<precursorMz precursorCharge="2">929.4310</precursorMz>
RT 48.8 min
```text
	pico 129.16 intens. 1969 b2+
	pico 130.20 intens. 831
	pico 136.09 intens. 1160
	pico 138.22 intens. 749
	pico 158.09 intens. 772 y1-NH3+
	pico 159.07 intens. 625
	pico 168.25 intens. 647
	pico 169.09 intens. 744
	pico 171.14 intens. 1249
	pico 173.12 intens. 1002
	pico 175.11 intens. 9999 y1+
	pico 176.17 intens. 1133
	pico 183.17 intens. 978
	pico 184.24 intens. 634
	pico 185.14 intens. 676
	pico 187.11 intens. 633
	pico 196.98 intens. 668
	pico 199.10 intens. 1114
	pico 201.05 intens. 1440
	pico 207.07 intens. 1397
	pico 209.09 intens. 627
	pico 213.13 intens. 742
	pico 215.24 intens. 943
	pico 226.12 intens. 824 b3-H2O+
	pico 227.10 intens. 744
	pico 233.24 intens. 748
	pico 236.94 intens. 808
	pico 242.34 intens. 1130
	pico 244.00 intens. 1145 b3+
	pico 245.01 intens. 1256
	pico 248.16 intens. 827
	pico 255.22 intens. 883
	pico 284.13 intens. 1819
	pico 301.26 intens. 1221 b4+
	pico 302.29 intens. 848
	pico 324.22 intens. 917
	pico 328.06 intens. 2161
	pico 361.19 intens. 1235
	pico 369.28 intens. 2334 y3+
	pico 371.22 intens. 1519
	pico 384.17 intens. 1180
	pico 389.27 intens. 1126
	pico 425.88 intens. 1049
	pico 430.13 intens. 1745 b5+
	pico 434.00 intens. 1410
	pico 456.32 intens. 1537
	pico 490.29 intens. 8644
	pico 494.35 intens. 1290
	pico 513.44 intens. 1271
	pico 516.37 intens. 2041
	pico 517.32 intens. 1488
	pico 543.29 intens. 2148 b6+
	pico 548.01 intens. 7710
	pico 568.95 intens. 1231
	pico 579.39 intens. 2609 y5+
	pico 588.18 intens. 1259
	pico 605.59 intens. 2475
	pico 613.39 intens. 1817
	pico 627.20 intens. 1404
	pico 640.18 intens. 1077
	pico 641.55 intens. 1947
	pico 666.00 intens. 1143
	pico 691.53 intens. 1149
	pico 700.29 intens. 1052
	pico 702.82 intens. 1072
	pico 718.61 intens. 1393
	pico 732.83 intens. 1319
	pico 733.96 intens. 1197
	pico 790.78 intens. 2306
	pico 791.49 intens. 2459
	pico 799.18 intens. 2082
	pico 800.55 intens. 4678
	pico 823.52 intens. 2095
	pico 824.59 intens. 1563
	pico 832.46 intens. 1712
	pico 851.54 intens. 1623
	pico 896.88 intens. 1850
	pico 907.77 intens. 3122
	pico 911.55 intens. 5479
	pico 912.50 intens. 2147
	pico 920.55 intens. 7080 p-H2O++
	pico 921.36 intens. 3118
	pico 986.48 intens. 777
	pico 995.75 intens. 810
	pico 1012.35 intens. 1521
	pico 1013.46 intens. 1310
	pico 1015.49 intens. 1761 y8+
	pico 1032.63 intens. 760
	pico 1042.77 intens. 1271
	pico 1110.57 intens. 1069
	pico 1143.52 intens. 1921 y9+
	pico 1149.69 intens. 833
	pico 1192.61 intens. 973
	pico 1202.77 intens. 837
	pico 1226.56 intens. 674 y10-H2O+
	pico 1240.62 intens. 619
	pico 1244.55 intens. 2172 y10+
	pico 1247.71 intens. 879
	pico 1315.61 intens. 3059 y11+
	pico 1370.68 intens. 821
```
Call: GADGEIATQFC(+57.02)EPIGHR
Assignment confidence: 99%
Modified residues: carbamidomethylation on C11
Formula: C78H120N24O27S
Bonds covered: 11 of 16
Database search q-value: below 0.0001
Protein match: Formate-dependent phosphoribosylglycinamide formyltransferase (purT, A0R2Y2)
Position in protein: 215-231
Organism: Mycolicibacterium smegmatis
Neutral mass: 1856.847 Da

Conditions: organism=Mycolicibacterium smegmatis. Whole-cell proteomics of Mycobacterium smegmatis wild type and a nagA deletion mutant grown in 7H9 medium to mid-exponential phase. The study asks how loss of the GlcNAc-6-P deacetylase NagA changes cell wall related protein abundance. Sample details: material: whole cells; medium: Middlebrook 7H9; time: mid-exponential phase (OD600 0.8); genotype: nagA deletion mutant. Digest: trypsin. The instrument used was Orbitrap Fusion. Fragment masses are of low resolution, good to about 0.5 m/z.